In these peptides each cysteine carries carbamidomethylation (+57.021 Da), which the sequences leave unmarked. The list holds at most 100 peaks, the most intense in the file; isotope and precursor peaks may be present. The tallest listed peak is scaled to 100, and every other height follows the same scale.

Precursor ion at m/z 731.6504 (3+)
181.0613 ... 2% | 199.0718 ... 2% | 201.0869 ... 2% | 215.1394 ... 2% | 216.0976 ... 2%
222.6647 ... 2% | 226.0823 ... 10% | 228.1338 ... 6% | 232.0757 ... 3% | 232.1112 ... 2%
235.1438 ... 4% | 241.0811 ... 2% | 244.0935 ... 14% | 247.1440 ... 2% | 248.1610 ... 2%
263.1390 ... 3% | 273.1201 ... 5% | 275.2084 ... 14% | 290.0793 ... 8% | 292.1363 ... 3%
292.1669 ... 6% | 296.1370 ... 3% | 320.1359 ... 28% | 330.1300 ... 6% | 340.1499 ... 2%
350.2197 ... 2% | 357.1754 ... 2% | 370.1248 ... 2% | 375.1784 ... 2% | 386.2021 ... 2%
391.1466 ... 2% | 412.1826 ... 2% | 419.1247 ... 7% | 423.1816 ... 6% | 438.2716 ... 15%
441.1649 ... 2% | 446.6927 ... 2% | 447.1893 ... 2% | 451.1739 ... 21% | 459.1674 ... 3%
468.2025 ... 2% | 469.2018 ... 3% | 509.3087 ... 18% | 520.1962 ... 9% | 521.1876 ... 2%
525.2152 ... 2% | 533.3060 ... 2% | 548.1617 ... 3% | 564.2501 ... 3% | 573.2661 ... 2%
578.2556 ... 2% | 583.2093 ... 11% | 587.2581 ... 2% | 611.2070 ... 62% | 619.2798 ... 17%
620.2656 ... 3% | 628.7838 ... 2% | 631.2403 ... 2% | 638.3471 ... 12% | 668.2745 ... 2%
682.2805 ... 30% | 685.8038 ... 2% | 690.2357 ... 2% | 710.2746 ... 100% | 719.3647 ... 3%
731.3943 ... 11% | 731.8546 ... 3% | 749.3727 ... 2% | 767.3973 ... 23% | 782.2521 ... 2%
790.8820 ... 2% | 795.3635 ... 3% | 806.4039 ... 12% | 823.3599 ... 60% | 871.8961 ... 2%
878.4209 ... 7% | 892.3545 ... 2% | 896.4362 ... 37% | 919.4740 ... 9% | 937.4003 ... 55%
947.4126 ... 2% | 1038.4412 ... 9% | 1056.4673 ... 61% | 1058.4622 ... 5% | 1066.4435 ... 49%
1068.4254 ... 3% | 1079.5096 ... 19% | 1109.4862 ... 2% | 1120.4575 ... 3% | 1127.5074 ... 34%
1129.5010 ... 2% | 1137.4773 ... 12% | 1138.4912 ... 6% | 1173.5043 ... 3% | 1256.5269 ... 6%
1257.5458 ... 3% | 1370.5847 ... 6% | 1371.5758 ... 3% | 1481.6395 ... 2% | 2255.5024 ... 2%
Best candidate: [Gln->pyro-Glu]-QAHMCVLNEACEEEAYKK
Est. probability: 99%
Also possible: none
Mods: cyclisation to pyroglutamate on the N-terminus
Chemical formula: C91H141N25O32S3
Mass error: -2.0 ppm
Share of listed intensity explained: 79%
Protein's organism: Verticillium dahliae
Stretches of unproven order: Q1-H3
Fragment matches: {"275.2084": "y2", "438.2716": "y3", "509.3087": "y4", "638.3471": "y5", "767.3973": "y6", "896.4362": "y7", "1056.4673": "y8", "1127.5074": "y9", "564.2501": "y9^2", "628.7838": "y10^2", "1370.5847": "y11", "685.8038": "y11^2", "871.8961": "y14^2", "320.1359": "b3", "451.1739": "b4", "611.2070": "b5", "710.2746": "b6", "823.3599": "b7", "412.1826": "b7^2", "937.4003": "b8", "469.2018": "b8^2", "1066.4435": "b9", "1137.4773": "b10", "878.4209": "y7-H2O", "1109.4862": "y9-H2O", "620.2656": "y10-NH3^2", "525.2152": "b9-NH3^2", "1120.4575": "b10-NH3", "292.1363": "a3", "423.1816": "a4", "583.2093": "a5", "682.2805": "a6", "795.3635": "a7", "201.0869": "internal EA", "216.0976": "internal NE-CO", "226.0823": "internal NE-H2O", "228.1338": "internal LN", "232.0757": "internal AC", "244.0935": "internal NE", "290.0793": "internal CE", "292.1669": "internal YK", "330.1300": "internal EEA", "357.1754": "internal LNE", "391.1466": "internal MCV", "419.1247": "internal CEE", "548.1617": "internal CEEE"}

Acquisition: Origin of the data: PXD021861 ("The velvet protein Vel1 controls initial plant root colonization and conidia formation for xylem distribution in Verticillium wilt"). The specimen is from Verticillium dahliae JR2. Enzymatic digestion was performed using trypsin. Spectrometer: Q Exactive HF. Processing: isotope clusters collapsed and converted to charge 1; other peaks left as measured.